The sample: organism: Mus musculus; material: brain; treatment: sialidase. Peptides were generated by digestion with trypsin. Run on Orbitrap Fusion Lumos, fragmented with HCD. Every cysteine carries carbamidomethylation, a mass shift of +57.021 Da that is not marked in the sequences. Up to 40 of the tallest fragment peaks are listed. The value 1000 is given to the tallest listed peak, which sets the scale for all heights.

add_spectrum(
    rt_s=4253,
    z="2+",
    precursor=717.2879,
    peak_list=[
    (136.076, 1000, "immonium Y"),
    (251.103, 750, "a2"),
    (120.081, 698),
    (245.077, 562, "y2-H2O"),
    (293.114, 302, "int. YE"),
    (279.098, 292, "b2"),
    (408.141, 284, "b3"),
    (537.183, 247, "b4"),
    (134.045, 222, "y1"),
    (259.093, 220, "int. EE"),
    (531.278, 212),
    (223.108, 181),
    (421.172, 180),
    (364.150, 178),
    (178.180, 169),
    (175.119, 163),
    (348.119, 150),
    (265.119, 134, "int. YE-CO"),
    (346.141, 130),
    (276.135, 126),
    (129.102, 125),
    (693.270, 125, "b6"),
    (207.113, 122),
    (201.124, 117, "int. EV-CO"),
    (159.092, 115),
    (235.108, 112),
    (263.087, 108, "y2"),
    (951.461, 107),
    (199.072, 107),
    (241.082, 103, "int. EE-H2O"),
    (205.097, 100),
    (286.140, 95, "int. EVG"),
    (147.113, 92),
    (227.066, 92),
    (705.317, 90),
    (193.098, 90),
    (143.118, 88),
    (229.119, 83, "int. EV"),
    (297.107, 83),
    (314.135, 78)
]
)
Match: DYEEVGIDSYED
Match confidence: about even
Lower-ranked matches: DYEEVGLDSYED [about even]
I/L variants: identical fragment masses.